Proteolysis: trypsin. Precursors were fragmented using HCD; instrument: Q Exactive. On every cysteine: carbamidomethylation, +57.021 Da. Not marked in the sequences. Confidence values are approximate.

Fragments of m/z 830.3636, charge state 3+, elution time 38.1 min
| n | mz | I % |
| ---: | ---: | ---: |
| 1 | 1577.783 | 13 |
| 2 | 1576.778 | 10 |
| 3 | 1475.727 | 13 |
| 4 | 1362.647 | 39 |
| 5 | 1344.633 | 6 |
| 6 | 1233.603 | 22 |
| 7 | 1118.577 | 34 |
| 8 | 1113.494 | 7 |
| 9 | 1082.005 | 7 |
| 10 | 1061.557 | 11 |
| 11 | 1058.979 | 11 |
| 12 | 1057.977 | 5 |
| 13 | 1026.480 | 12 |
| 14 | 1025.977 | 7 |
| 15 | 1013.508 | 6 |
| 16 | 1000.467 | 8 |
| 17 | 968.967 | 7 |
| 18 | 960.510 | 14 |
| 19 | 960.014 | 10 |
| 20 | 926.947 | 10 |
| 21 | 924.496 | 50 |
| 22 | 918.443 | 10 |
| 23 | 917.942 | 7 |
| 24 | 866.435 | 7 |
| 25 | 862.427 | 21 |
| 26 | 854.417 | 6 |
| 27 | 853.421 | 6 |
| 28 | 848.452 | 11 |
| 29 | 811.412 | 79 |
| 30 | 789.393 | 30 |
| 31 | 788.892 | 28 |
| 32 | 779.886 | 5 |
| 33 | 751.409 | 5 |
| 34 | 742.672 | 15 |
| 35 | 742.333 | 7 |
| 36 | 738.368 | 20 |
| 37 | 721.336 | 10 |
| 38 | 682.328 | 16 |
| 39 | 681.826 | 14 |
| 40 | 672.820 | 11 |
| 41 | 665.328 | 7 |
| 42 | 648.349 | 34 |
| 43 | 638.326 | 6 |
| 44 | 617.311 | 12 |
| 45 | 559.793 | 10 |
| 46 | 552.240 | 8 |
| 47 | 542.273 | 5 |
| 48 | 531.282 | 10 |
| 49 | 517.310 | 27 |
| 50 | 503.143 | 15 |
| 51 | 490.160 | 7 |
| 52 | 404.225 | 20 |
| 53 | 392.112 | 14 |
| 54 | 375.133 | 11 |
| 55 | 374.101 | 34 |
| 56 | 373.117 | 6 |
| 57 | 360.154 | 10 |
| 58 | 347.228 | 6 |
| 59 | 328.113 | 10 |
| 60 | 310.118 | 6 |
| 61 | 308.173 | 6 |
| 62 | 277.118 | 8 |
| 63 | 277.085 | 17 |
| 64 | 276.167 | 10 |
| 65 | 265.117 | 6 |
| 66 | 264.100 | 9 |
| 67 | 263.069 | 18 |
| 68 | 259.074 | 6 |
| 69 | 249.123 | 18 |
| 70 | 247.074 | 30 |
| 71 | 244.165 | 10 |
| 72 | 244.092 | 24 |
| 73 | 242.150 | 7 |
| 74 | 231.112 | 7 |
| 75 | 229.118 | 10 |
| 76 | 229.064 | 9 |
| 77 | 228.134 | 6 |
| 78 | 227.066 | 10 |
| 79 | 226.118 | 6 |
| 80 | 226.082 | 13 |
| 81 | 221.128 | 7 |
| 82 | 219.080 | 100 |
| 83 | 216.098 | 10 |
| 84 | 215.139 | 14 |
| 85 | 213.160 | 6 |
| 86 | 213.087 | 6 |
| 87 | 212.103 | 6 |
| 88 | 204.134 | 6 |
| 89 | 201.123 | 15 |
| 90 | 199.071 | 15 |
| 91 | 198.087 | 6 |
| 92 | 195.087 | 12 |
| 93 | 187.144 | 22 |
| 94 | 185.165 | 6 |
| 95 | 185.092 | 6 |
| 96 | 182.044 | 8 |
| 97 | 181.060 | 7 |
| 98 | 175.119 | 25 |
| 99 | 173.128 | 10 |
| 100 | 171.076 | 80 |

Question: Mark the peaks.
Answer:
175.119,y1 +R
276.167,y2 +T
404.225,y3 +Q
517.310,y4 +L
648.349,y5 +M
811.412,y6 +Y
924.496,y7 +L
1061.557,y8 +H
531.282,y8++
1118.577,y9 +G
559.793,y9++
1233.603,y10 +D
617.311,y10++
1362.647,y11 +E
681.826,y11++
1475.727,y12 +I
738.368,y12++
1576.778,y13 +T
788.892,y13++
862.427,y14++ +F
926.947,y15++ +E
1000.467,y16++ +M(ox)
1057.977,y17++ +D
247.074,b2 +DM
375.133,b3 +Q
490.160,b4 +D
1344.633,y11-H2O
672.820,y11-H2O++
779.886,y13-H2O++
853.421,y14-H2O++
917.942,y15-H2O++
918.443,y15-NH3++
1025.977,y17-CH4SO++
1113.494,y18-NH3++
229.064,b2-H2O
219.080,a2
187.144,int(TI-CO)
195.087,int(GH)
215.139,int(TI)
216.098,int(QD-CO)
221.128,int(FT-CO)
231.112,int(FT-H2O)
242.150,int(LQ)
244.092,int(QD)
249.123,int(FT)
259.074,int(M(ox)E-H2O)
263.069,int(DM(ox))
277.085,int(M(ox)E)
277.118,int(EF)
308.173,int(GHL)
374.101,int(DM(ox)E-H2O)
392.112,int(DM(ox)E)
682.328,y11++ M+1
789.393,y13++ M+1
1026.480,y17-CH4SO++ M+1
1577.783,y13 M+1

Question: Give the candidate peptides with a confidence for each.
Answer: DMQDM(ox)EFTIEDGHLYMLQTR
Match probability: 99%
Other candidates: none

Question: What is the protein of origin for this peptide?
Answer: Pyruvate, phosphate dikinase (GKD85_04120, A0A3R6D8P8, Faecalibacterium prausnitzii), residues 325 to 344; the same sequence is also encoded elsewhere (other genes: 21).